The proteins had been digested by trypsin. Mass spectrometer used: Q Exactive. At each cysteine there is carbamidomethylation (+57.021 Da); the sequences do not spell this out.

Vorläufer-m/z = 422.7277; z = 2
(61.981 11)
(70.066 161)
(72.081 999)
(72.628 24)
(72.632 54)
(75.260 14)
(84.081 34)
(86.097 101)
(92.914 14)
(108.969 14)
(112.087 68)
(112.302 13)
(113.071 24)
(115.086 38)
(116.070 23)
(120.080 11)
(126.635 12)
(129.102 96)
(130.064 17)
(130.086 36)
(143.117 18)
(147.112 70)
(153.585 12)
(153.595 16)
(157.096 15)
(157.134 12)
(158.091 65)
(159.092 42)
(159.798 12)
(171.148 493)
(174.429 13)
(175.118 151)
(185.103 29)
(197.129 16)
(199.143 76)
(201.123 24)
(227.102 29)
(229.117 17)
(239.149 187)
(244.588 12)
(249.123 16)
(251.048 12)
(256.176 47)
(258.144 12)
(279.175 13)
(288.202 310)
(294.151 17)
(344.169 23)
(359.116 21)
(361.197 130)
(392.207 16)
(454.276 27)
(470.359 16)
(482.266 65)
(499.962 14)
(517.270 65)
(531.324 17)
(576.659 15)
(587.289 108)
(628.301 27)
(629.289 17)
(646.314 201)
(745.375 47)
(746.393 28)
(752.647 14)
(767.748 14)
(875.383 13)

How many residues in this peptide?
The peptide is 7 residues long.

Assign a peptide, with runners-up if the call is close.
VVENDLR [confident]

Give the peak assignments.
72.081 is immonium V, 86.097 is immonium L/I, 112.087 is immonium R-NH3, 158.091 is y1-NH3, 171.148 is a2, 175.118 is y1, 199.143 is b2, 201.123 is internal VE-CO, 229.117 is internal VE, 288.202 is y2, 359.116 is internal END, 517.270 is y4, 628.301 is y5-H2O, 629.289 is y5-NH3, 646.314 is y5, 745.375 is y6

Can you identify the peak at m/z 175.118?
The m/z 175.118 peak is y1, meaning the last residue (R), charge 1+.